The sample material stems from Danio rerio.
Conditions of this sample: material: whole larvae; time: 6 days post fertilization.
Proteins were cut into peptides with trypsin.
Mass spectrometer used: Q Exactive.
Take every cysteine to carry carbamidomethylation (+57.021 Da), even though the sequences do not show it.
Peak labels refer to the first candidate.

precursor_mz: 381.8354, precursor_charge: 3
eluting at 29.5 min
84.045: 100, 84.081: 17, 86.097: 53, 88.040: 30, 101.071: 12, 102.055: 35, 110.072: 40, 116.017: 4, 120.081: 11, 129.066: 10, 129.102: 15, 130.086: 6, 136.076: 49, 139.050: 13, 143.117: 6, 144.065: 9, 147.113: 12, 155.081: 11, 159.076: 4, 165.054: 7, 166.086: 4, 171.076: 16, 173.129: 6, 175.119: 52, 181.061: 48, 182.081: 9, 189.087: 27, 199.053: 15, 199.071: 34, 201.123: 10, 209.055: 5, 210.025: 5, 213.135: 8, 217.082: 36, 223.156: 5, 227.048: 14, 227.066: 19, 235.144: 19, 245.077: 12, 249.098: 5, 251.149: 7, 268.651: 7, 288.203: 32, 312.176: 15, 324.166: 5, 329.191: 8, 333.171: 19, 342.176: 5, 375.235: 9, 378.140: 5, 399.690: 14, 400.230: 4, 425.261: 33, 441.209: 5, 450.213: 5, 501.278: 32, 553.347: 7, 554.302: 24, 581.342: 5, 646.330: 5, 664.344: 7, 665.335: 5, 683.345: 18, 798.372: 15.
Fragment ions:
* 84.045 = immonium E-H2O
* 86.097 = immonium L/I
* 88.040 = immonium D
* 102.055 = a1
* 110.072 = immonium H
* 175.119 = y1
* 213.135 = y3++
* 217.082 = a2
* 223.156 = HL-CO internal
* 227.066 = b2-H2O
* 245.077 = b2
* 251.149 = HL internal
* 268.651 = y4-H2O++
* 288.203 = y2
* 333.171 = y5-H2O++
* 342.176 = y5++
* 399.690 = y6++
* 425.261 = y3
* 441.209 = y7-H2O++
* 450.213 = y7++
* 554.302 = y4
* 665.335 = y5-H2O
* 683.345 = y5
* 798.372 = y6
First choice: EDTDEEHLR (almost certain, 99%)
Molecular formula: C45H70N14O21 | Error: +0.3 ppm | Intensity explained: 53% | Cleavages seen: 7 of 8 | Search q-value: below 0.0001 | Protein match: Heterogeneous nuclear ribonucleoprotein A1a isoform X1 (hnrnpa1a, A0A8M9QHJ0) | Location: 138-146 | Protein's organism: Danio rerio | Neutral mass: 1142.484 Da